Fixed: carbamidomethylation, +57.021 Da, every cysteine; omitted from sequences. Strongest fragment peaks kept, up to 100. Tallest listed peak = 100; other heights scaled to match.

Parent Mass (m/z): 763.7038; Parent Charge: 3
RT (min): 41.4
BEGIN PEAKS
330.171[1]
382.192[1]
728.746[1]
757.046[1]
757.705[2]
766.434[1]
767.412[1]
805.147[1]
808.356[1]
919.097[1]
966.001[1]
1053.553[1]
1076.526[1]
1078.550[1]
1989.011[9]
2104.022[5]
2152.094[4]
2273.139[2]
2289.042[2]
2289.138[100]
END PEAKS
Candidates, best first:
1. HYVEGGDAGNRENFINELVR	0.55
What each peak is: 1989.01 = y(18) | 757.71 = prec-H2O+++ | 382.19 = b(3)-H2O | 1076.53 = y(19)++

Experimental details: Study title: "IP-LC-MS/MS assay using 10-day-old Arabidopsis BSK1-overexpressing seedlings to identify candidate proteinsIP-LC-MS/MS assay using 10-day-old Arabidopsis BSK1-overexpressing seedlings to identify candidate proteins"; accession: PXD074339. Source organism: Arabidopsis thaliana. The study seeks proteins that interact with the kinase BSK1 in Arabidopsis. The digest was prepared with trypsin. Acquisition details: instrument timsTOF Pro, fragmentation CID.